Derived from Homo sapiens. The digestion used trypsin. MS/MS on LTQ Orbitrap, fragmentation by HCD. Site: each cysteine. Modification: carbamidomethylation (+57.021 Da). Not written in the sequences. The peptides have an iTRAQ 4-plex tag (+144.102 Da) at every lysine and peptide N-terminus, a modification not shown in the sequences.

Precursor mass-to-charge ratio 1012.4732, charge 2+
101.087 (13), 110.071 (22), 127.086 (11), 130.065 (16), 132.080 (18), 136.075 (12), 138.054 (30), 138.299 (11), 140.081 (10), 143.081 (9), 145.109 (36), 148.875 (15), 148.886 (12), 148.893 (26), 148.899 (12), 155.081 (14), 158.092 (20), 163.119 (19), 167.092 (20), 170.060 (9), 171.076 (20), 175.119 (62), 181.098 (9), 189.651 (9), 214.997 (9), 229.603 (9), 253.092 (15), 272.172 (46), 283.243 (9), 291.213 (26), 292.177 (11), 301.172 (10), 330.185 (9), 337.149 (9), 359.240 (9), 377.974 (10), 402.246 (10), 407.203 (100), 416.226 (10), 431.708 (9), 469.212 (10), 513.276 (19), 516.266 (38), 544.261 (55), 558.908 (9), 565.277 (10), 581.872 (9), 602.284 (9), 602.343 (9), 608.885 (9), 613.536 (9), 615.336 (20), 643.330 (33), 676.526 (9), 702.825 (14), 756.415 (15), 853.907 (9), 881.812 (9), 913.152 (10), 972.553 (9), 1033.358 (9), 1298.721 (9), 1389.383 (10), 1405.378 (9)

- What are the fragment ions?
  175.12 -> y1, 272.17 -> y2, 292.18 -> b1, 407.20 -> b2, 544.26 -> b3, 643.33 -> b4, 756.42 -> b5, 158.09 -> y1-NH3, 516.27 -> a3, 615.34 -> a4, 110.07 -> imm(H), 136.08 -> imm(Y), 145.11 -> tag ion

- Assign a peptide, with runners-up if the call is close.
  FDHVITNM[Oxidation]NNNYEPR, very strong

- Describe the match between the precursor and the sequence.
  The computed m/z is 1012.4743; the error is therefore -1.0 ppm.